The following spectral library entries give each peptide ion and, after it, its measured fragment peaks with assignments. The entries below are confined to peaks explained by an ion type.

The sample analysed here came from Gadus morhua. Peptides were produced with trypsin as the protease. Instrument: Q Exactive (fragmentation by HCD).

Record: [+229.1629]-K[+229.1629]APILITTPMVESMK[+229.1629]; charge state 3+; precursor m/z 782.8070
201.106 12 internal-PM-28
229.100 18 internal-PM
230.170 86 intact tag
329.736 8 b2^2
376.275 70 y1
378.262 7 b3^2
434.804 52 b4^2
491.346 100 b5^2
507.316 17 y2
525.780 6 y7^2
547.889 54 b6^2
587.428 14 b1
589.407 46 b7-18^2
594.348 44 y3
598.413 33 b7^2
639.931 22 b8-18^2
648.936 10 b8^2
658.465 14 b2
723.391 47 y4
822.459 31 y5
868.602 14 b4
953.498 20 y6
981.685 25 b5
1050.552 68 y7
1094.769 12 b6
1151.598 11 y8
1195.818 8 b7
1252.647 13 y9
Conf.: firm, 99%